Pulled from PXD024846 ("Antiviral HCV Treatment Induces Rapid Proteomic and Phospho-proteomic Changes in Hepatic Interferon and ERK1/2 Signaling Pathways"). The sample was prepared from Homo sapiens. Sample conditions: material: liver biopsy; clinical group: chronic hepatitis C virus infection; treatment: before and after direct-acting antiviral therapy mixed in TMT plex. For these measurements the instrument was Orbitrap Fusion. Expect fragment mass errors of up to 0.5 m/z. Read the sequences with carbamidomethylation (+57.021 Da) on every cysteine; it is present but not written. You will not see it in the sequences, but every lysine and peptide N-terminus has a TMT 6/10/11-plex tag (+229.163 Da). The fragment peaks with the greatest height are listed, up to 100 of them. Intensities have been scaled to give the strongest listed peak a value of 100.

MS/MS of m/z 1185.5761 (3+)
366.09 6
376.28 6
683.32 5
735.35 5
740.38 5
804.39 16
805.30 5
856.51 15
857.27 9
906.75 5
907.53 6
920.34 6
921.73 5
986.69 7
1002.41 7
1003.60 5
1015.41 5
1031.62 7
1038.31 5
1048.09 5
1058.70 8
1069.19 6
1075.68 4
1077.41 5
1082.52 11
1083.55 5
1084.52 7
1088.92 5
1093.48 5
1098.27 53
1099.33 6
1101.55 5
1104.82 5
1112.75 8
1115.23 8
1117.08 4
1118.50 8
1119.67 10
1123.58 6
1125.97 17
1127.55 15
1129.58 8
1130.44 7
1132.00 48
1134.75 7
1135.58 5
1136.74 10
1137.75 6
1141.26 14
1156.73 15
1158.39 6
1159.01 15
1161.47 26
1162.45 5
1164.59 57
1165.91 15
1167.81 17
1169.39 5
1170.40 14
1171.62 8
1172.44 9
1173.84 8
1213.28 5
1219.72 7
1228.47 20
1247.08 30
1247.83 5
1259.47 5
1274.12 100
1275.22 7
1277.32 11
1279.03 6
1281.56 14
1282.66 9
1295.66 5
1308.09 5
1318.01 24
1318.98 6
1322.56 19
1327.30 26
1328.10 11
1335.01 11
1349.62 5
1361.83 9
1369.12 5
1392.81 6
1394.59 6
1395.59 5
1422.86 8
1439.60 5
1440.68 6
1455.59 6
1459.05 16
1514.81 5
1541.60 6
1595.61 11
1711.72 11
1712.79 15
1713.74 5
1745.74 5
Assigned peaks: 376.28 (y1 +K), 683.32 (y4 +HAV), 1031.62 (y7 +SNF), 1118.50 (y8 +S), 1281.56 (y9 +Y), 1711.72 (y13), 856.51 (y13++), 1058.70 (y17++), 1115.23 (y18++ +I), 1327.30 (y22++), 735.35 (b5), 1439.60 (b11), 1101.55 (y8-NH3), 1361.83 (y23-H3PO4++), 804.39 (b6-H3PO4), 1082.52 (b8-H2O), 1595.61 (b13-H2O), 1228.47 (y20++ or b10-H3PO4), 805.30 (b6-H3PO4 isotope), 1083.55 (b8-H2O isotope), 1282.66 (y9 isotope)
Top hit: M[Oxidation]SSAIS[Phospho]PTPEISSETPGYIYSSNFHAVK
Confidence: likely
Competing matches: M[Oxidation]SSAISPT[Phospho]PEISSETPGYIYSSNFHAVK (unlikely)
The doubt is over which residue is modified.
Neutral mass: 3553.706 Da